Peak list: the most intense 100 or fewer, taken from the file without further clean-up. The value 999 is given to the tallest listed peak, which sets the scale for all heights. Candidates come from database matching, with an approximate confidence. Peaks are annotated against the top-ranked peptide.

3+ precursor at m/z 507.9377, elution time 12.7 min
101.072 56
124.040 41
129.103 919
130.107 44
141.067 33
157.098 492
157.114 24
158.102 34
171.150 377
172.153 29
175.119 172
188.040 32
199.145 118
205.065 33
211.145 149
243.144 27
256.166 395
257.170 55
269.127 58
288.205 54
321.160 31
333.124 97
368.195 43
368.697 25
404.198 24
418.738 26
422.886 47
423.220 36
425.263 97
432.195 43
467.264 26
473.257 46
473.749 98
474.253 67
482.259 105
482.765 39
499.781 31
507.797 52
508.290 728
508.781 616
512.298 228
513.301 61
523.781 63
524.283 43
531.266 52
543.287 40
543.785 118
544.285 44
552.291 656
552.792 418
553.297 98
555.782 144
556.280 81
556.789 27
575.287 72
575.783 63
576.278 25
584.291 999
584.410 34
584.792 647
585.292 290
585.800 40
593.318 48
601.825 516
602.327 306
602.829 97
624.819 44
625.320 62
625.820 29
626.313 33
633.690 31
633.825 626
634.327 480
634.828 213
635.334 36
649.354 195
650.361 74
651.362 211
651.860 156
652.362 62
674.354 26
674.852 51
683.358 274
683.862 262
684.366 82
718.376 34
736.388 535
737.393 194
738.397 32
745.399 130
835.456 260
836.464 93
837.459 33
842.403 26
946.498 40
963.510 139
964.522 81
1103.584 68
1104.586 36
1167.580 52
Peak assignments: y1 +R at 175.119 | y2 +I at 288.205 | y3 +H at 425.263 | y4 +S at 512.298 | y5 +H at 649.354 | y6 +S at 736.388 | y7 +V at 835.456 | y8 +Q at 963.510 | y8^2+ at 482.259 | y9^2+ +M(ox) at 555.782 | y10 +G at 1167.580 | y10^2+ at 584.291 | y11^2+ +V at 633.825 | y11^3+ at 422.886 | y12^2+ +V at 683.358 | b2 +GV at 157.098 | b3 +V at 256.166 | b13^2+ at 674.354 | y6-H2O at 718.376 | y8-NH3 at 946.498 | y8-H2O^2+ at 473.257 | y8-NH3^2+ at 473.749 | y9-CH4SO^2+ at 523.781 | y10-CH4SO^2+ at 552.291 | y10-H2O^2+ at 575.287 | y11-CH4SO^2+ at 601.825 | y11-H2O^2+ at 624.819 | y11-NH3^2+ at 625.320 | y12-CH4SO^2+ at 651.362 | y12-NH3^2+ at 674.852 | a2 at 129.103 | internal VV-CO at 171.150 | internal VV at 199.145 | internal GM(ox) at 205.065 | internal GM(ox)Q at 333.124 | internal VGM(ox)Q at 432.195 | immonium Q at 101.072 | a2 isotope at 130.107 | b2 isotope at 158.102 | internal VV-CO isotope at 172.153 | b3 isotope at 257.170 | y11^3+ isotope at 423.220 | y8-NH3^2+ isotope at 474.253 | y8^2+ isotope at 482.765 | y4 isotope at 513.301 | y9-CH4SO^2+ isotope at 524.283 | y10-CH4SO^2+ isotope at 552.792 | y10-CH4SO^2+ 2nd isotope at 553.297 | y9^2+ isotope at 556.280 | y10^2+ isotope at 584.792 | y10^2+ 2nd isotope at 585.292 | y11-CH4SO^2+ isotope at 602.327 | y11-CH4SO^2+ 2nd isotope at 602.829 | y11-NH3^2+ isotope at 625.820 | y11^2+ isotope at 634.327 | y11^2+ 2nd isotope at 634.828 | y11^2+ 3rd isotope at 635.334 | y5 isotope at 650.361 | y12-CH4SO^2+ isotope at 651.860 | y12-CH4SO^2+ 2nd isotope at 652.362 | y12^2+ isotope at 683.862 | y12^2+ 2nd isotope at 684.366 | y6 isotope at 737.393 | y6 2nd isotope at 738.397 | y7 isotope at 836.464
Putative peptide: GVVVGM(ox)QVSHSHIR (99%)
Calculated mass: 1520.7882 Da | Error: +2.0 ppm | Explained intensity: 81% | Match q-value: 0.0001 | Protein: Large ribosomal subunit protein bL28 (rpmB, A0A1M6KG55) | Location: 11-24 | Observed mass: 1520.791 Da | Residues whose order the peaks leave open: G1-V2

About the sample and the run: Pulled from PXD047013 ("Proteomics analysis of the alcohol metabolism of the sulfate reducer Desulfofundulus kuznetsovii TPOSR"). Taxon: Desulfofundulus sp. TPOSR. Sample details: strain: TPOSR (DSM 110707); genome: GCF_011393055.1; material: cells; treatment: lactate (20 mM) as electron donor; time: mid-exponential phase. The digesting enzyme was trypsin. The instrument in this experiment was Orbitrap Exploris 480; ions were fragmented by HCD.